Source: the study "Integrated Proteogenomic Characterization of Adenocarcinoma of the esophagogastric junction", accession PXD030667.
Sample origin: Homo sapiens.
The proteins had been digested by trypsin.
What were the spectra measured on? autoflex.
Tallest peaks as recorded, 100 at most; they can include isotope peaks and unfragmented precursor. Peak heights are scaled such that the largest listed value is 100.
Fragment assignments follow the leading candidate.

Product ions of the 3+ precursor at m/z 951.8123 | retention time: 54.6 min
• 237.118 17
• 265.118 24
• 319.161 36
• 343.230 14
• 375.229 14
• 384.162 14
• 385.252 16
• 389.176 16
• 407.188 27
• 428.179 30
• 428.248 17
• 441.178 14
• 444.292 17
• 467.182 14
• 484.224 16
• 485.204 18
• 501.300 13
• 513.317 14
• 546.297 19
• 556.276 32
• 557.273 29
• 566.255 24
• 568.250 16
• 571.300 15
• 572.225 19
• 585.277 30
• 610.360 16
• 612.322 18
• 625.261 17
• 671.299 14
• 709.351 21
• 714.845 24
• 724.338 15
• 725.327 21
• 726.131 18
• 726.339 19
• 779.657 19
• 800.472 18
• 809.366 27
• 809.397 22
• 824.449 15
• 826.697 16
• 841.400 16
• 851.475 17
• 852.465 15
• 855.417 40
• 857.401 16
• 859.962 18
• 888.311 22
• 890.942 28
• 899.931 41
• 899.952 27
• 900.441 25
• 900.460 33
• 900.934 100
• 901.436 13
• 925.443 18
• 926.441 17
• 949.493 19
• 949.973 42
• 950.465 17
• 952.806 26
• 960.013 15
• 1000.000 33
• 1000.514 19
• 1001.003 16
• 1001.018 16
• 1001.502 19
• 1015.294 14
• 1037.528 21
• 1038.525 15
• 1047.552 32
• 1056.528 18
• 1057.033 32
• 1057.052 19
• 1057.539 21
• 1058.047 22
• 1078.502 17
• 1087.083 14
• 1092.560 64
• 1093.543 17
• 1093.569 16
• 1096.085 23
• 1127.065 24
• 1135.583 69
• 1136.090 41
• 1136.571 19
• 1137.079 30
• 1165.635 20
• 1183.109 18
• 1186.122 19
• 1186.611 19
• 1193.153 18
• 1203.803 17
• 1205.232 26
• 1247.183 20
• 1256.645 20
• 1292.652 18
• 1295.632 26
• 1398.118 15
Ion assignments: 385.252 is y3, 513.317 is y4, 800.472 is y7, 714.845 is y12 2+, 899.952 is y16 2+, 949.493 is y17 2+, 1000.000 is y18 2+, 1056.528 is y19 2+, 1135.583 is y21 2+, 265.118 is b2, 428.179 is b3, 485.204 is b4, 671.299 is b6, 855.417 is b8, 890.942 is y16-H2O 2+, 1047.552 is y19-H2O 2+, 1127.065 is y21-NH3 2+, 566.255 is b5-H2O, 724.338 is b7-H2O, 1037.528 is b10-H2O, 1186.122 is b23-H3PO4 2+, 900.460 is y16 2+ isotope, 1038.525 is b10-H2O isotope, 1057.033 is y19 2+ isotope, 1057.539 is y19 2+ 2nd isotope, 1058.047 is y19 2+ 3rd isotope, 1136.090 is y21 2+ isotope
Candidate peptides:
- TYYGVSALTVPSSVHQS(+79.97)PVSSLQPIR (probable)
Intensity explained: 31%; Protein: Metal transporter CNNM3 (CNNM3, Q8NE01); Location: 583-608; Organism: Homo sapiens; Measured neutral mass: 2852.415 Da; Peptide ends: one end was not made by the enzyme; Order not shown by the fragments: T1-Y2, P11-V14, H15-V19, S20-L22, P24-R26